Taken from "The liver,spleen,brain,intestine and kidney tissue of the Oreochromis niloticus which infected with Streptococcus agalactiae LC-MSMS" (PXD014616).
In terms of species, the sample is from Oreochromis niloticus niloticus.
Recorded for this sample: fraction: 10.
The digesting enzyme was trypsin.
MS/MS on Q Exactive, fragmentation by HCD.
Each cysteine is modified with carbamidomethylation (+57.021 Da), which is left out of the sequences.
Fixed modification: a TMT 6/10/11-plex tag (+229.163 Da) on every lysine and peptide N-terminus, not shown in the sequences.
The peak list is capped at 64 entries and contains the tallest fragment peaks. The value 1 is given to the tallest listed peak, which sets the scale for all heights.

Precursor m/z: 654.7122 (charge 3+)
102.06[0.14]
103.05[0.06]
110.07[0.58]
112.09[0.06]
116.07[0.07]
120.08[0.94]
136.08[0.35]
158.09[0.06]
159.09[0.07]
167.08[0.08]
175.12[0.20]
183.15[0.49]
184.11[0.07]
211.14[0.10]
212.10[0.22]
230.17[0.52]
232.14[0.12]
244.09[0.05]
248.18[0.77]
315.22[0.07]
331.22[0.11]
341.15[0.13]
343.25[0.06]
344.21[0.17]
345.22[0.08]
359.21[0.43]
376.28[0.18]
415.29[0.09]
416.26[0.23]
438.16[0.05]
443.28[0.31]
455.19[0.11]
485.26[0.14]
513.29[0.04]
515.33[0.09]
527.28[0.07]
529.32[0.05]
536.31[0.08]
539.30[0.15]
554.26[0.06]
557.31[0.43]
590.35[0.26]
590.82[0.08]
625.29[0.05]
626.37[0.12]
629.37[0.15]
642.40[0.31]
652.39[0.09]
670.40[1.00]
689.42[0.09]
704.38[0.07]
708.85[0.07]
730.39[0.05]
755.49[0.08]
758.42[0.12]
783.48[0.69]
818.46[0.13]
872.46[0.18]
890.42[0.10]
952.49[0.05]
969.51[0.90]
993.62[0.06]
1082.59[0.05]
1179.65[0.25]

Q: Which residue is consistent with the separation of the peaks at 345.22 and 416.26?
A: Gap 71.04: alanine (A), residue mass 71.04.

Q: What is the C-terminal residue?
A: Arginine, symbol R.

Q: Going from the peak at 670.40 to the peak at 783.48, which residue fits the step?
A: It works out to 113.08, which fits leucine or isoleucine (L/I) (residue mass 113.08).

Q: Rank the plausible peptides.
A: EPTIIPIPNENVAIGR
P(correct): 99%

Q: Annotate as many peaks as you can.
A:
* 175.12 = y1+
* 232.14 = y2+
* 345.22 = y3+
* 416.26 = y4+
* 515.33 = y5+
* 629.37 = y6+
* 758.42 = y7+
* 872.46 = y8+
* 969.51 = y9+
* 485.26 = y9++
* 1082.59 = y10+
* 1179.65 = y11+
* 359.21 = b1+
* 557.31 = b3+
* 670.40 = b4+
* 783.48 = b5+
* 993.62 = b7+
* 158.09 = y1-NH3+
* 952.49 = y9-NH3+
* 539.30 = b3-H2O+
* 652.39 = b4-H2O+
* 331.22 = a1+
* 529.32 = a3+
* 642.40 = a4+
* 755.49 = a5+
* 183.15 = internal IP-CO
* 184.11 = internal PN-CO
* 211.14 = internal IP
* 212.10 = internal PN
* 244.09 = internal NE
* 341.15 = internal PNE
* 455.19 = internal PNEN
* 554.26 = internal PNENV
* 625.29 = internal PNENVA
* 102.06 = immonium E
* 112.09 = immonium R-NH3
* 230.17 = tag ion

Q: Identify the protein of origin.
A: Metalloendopeptidase (LOC100699707, A0A669CGE3), residues 217 to 232.

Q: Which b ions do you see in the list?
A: b1, b3, b4, b5 and b7.

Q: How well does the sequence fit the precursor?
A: With a calculated m/z of 654.7122, the error comes to 0.0 ppm.